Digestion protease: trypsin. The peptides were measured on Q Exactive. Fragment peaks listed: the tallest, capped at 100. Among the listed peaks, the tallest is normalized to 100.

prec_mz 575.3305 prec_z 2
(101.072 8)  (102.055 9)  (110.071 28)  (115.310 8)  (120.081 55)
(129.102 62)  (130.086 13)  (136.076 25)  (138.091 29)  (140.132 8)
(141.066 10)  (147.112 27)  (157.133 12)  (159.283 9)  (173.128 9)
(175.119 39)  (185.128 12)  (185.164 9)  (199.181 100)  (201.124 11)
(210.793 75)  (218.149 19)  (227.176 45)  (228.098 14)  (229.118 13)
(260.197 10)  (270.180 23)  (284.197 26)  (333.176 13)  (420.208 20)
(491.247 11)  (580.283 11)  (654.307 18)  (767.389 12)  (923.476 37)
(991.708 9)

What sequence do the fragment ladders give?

The neutral mass of the precursor (m/z 575.3305, 2+) is 1148.646 Da.

Series: y; read from: C-terminus; start: water plus a proton (19.018):
y1 147.112: +128.094 = K
y2 218.149: +71.037 = A
y3 333.176: +115.027 = D
y4 420.208: +87.032 = S
y5 491.247: +71.039 = A
y6 654.307: +163.060 = Y
y7 767.389: +113.082 = L/I
y(n) 923.476: +156.087 = a mass that would fit R, or G + V
Remaining mass between the last y ion and MH+: 226.18 = tentatively L/I + L/I

b series, N-terminal residue first, counted from a proton (1.007):
b2 227.176: +226.169 = tentatively L/I + L/I
b3 284.197: +57.021 = G

Joining the ladders at b 284.197 and y 767.389: 99.08 = V

From these steps alone: <gap 226.169>GVLYASDAK. L = Leu or Ile.

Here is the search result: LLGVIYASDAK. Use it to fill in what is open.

226.169 = LL (calculated 226.168)
Whole peptide: calculated 1148.644 Da, measured 1148.646.

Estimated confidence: confident
Peaks accounted for:
mz,ion
147.11,y1+
218.15,y2+
333.18,y3+
420.21,y4+
491.25,y5+
654.31,y6+
767.39,y7+
923.48,y9+
227.18,b2+
284.20,b3+
129.10,y1-H2O+
130.09,y1-NH3+
201.12,y2-NH3+
199.18,a2+
270.18,internal LGV
136.08,imm Y